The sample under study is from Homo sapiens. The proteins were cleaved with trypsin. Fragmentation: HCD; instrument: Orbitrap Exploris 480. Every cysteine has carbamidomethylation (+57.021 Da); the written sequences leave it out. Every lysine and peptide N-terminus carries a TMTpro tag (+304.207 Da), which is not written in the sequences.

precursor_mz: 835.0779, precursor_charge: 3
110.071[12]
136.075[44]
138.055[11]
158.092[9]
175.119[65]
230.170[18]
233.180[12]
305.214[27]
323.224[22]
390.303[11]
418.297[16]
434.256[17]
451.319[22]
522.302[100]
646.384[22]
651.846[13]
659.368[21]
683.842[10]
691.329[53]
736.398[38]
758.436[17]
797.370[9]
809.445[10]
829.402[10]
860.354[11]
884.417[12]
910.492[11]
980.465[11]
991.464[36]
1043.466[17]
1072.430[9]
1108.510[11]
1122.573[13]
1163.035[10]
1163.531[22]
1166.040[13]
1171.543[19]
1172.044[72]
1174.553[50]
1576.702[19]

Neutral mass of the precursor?
2502.212 Da [(m/z − 1.00728) × 3].

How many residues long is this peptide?
The peptide has 18 residues.

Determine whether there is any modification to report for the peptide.
Modifications to report: none.

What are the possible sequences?
INNYTPDMNREDVDYAIR
Estimated confidence: 0.99

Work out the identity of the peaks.
175.119 y1, 522.302 y4, 736.398 y6, 980.465 y8, 691.329 y11²⁺, 797.370 y13²⁺, 1043.466 y17²⁺, 418.297 b1, 646.384 b3, 809.445 b4, 910.492 b5, 1122.573 b7, 884.417 b12²⁺, 991.464 b14²⁺, 1108.510 b16²⁺, 158.092 y1-NH3, 1576.702 y13-NH3, 390.303 a1, 829.402 parent-NH3³⁺, 136.075 imm Y, 305.214 cleaved tag

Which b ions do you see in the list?
b1, b3, b4, b5, b7, b12, b14 and b16.